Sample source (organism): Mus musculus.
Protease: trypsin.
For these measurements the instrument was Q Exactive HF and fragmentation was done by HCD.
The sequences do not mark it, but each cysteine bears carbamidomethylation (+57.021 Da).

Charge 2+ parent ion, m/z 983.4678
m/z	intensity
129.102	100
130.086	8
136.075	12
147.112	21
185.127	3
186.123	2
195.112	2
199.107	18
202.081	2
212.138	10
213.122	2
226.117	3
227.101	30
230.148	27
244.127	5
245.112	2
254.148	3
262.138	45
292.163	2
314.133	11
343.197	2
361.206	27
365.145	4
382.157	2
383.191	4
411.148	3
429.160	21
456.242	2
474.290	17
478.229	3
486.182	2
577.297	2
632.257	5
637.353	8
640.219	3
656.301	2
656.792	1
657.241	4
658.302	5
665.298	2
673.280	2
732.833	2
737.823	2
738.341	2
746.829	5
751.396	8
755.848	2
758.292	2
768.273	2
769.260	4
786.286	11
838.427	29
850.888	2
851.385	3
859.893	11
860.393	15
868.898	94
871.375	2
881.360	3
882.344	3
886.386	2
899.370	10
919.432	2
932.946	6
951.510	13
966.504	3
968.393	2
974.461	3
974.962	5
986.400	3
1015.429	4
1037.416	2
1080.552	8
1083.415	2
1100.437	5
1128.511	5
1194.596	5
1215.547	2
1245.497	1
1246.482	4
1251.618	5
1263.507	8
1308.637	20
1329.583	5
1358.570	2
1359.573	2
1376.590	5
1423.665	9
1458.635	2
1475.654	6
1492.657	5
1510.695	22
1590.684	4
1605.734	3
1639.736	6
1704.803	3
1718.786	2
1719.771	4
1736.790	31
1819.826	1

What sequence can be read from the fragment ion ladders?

In neutral form, the 2+ precursor at m/z 983.4678 has a mass of 1964.921 Da.

y ladder (C-terminus first), start = water + proton (19.018):
y1 147.112: +128.094 = K
y2 262.138: +115.026 = D
y3 361.206: +99.068 = V
y4 474.290: +113.084 = L/I
y5 637.353: +163.063 = Y
y6 751.396: +114.043 = N
y7 838.427: +87.031 = S
y8 951.510: +113.083 = L/I
y9 1080.552: +129.042 = E
y10 1194.596: +114.044 = N
y11 1251.618: +57.022 = G
y12 1308.637: +57.019 = G
y13 1423.665: +115.028 = D
y14 1510.695: +87.030 = S
y15 1639.736: +129.041 = E
y16 1736.790: +97.054 = P
Gap from the last y ion to MH+: 229.14 = a mass that would fit K + T

b ions read from the N-terminal end; the starting point is a proton (1.007):
b2 230.148: +229.141 = a mass that would fit K + T
b4 456.242: +226.094 = a mass that would fit E + P
b6 658.302: +202.060 = a mass that would fit A + M, or D + S
b ion 886.386: +228.084 = a mass that would fit M + P, or N + N
b ion 1015.429: +129.043 = E
b ion 1128.511: +113.082 = L/I
b ion 1215.547: +87.036 = S
b ion 1329.583: +114.036 = N
b ion 1492.657: +163.074 = Y
b ion 1605.734: +113.077 = L/I
b ion 1704.803: +99.069 = V
b ion 1819.826: +115.023 = D
Spacing between the final b ion and MH+ minus water: 128.09 = K

From these steps alone: (229.141 Da)PESDGGNELSNYLVDK. I and L are not distinguished.

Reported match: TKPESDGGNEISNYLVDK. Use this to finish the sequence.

TK accounts for the 229.141 gap (calc. 229.143).
Peptide mass: 1964.933 Da (calculated).

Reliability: 99%
Fragment annotation:
| m/z | ion |
|---|---|
| 129.102 | y(1)-H2O+ |
| 130.086 | y(1)-NH3+ |
| 136.075 | Imm-Y |
| 147.112 | y(1)+ |
| 199.107 | internal PE-CO |
| 202.081 | internal SN |
| 212.138 | b(2)-H2O+ |
| 213.122 | b(2)-NH3+ |
| 227.101 | internal PE |
| 230.148 | b(2)+ |
| 244.127 | y(2)-H2O+ |
| 245.112 | y(2)-NH3+ |
| 262.138 | y(2)+ |
| 314.133 | internal PES |
| 343.197 | y(3)-H2O+ |
| 361.206 | y(3)+ |
| 365.145 | internal SNY |
| 429.160 | internal PESD |
| 456.242 | b(4)+ |
| 474.290 | y(4)+ |
| 478.229 | internal ISNY |
| 486.182 | internal PESDG |
| 637.353 | y(5)+ |
| 658.302 | b(6)+ |
| 665.298 | b(13)++ |
| 737.823 | b(14)-H2O++ |
| 746.829 | b(14)++ |
| 751.396 | y(6)+ |
| 755.848 | y(14)++ |
| 838.427 | y(7)+ |
| 859.893 | y(16)-H2O++ |
| 860.393 | y(16)-NH3++ |
| 868.898 | y(16)++ |
| 886.386 | b(9)+ |
| 932.946 | y(17)++ |
| 951.510 | y(8)+ |
| 974.461 | prec-H2O++ |
| 974.962 | prec-NH3++ |
| 1015.429 | b(10)+ |
| 1080.552 | y(9)+ |
| 1128.511 | b(11)+ |
| 1194.596 | y(10)+ |
| 1215.547 | b(12)+ |
| 1251.618 | y(11)+ |
| 1308.637 | y(12)+ |
| 1329.583 | b(13)+ |
| 1423.665 | y(13)+ |
| 1492.657 | b(14)+ |
| 1510.695 | y(14)+ |
| 1605.734 | b(15)+ |
| 1639.736 | y(15)+ |
| 1704.803 | b(16)+ |
| 1718.786 | y(16)-H2O+ |
| 1719.771 | y(16)-NH3+ |
| 1736.790 | y(16)+ |
| 1819.826 | b(17)+ |